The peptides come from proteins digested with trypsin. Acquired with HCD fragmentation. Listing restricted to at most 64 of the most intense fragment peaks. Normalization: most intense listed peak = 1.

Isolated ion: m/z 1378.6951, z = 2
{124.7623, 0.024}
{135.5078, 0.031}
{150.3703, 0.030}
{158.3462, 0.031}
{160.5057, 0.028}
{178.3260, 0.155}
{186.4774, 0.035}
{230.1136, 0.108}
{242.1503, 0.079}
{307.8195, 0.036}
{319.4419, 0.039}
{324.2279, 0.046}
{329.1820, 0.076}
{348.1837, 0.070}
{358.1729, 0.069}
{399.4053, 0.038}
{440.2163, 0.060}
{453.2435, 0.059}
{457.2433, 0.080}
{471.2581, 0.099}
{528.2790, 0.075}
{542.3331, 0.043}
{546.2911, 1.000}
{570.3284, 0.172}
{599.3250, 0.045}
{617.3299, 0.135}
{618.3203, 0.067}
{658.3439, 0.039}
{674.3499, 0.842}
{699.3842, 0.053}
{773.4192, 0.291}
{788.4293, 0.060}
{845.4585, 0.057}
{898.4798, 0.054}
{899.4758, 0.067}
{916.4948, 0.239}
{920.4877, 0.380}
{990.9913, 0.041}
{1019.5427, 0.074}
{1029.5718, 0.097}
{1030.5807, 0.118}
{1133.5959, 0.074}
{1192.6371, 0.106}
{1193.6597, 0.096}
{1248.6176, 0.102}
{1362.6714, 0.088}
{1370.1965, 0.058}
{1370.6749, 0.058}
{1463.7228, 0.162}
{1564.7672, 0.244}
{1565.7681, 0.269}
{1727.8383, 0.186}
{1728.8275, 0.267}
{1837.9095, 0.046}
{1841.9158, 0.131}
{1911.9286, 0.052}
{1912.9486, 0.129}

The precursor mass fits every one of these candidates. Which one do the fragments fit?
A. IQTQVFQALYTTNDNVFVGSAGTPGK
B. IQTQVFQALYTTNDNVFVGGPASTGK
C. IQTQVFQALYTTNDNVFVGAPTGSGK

Answer C: IQTQVFQALYTTNDNVFVGAPTGSGK. Compare the matched b and y ions: 19 for A, 19 for B and 21 for C.

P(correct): 99%
Peak assignments:
  230.1136 internal QT
  242.1503 b(2)
  329.1820 internal TQV
  348.1837 y(4)
  358.1729 internal QTQ
  453.2435 b(4)-18
  457.2433 internal QTQV
  471.2581 b(4)
  528.2790 y(6)-18
  542.3331 a(5)
  546.2911 y(6)
  570.3284 b(5)
  599.3250 y(7)-18
  617.3299 y(7)
  674.3499 y(8)
  699.3842 b(6)-18
  773.4192 y(9)
  845.4585 b(7)
  898.4798 b(8)-18
  899.4758 b(8)-17
  916.4948 b(8)
  920.4877 y(10)
  1019.5427 y(11)
  1029.5718 b(9)
  1030.5807 b(9) isotope
  1133.5959 y(12)
  1192.6371 b(10)
  1248.6176 y(13)
  1362.6714 y(14)
  1370.1965 prec-17^2+
  1463.7228 y(15)
  1564.7672 y(16)
  1565.7681 y(16) isotope
  1727.8383 y(17)
  1728.8275 y(17) isotope
  1911.9286 y(19)